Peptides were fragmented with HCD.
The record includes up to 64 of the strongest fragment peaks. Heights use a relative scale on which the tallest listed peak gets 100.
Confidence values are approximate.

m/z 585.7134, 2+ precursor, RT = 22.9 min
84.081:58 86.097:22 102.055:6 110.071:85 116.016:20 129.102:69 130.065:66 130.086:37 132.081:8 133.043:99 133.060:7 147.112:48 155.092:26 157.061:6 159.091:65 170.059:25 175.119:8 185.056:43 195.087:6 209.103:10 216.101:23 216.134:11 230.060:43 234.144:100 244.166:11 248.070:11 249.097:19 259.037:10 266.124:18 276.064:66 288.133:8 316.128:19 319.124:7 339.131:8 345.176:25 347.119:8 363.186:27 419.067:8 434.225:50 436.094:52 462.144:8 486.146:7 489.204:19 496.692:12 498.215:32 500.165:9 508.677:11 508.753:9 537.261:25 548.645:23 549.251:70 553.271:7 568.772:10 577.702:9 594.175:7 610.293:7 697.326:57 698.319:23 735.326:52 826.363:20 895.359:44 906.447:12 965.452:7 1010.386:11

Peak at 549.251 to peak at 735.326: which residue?
A gap of 186.075 fits tryptophan (W), residue mass 186.079.

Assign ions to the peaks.
y1 = 147.112 | y2 = 234.144 | y3 = 363.186 | y4 = 434.225 | y5 = 549.251 | y6 = 735.326 | y7 = 895.359 | y8 = 1010.386 | b2 = 276.064 | b3 = 436.094 | y1-H2O = 129.102 | y1-NH3 = 130.086 | y2-H2O = 216.134 | y3-H2O = 345.176 | y4-NH3++ = 209.103 | y5-H2O++ = 266.124 | y8-H2O++ = 496.692 | a1 = 133.043 | a2 = 248.070 | int(C[+57.0215]W-CO) = 319.124 | int(C[+57.0215]W) = 347.119 | int(DC[+57.0215]W) = 462.144 | immonium K-NH3 = 84.081 | immonium E = 102.055 | immonium W = 159.091

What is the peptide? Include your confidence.
C[+57.0215]DC[+57.0215]WDAESK
Match confidence: 99%
Could also be: n/a

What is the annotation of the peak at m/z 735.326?
Peak m/z 735.326 -> y6: the last 6 residues (WDAESK), charge 1+.

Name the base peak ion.
At m/z 234.144: y2, corresponding to the last 2 residues (SK), charge 1+.

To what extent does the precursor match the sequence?
That is an error of +0.4 ppm, since the calculated m/z is 585.7132.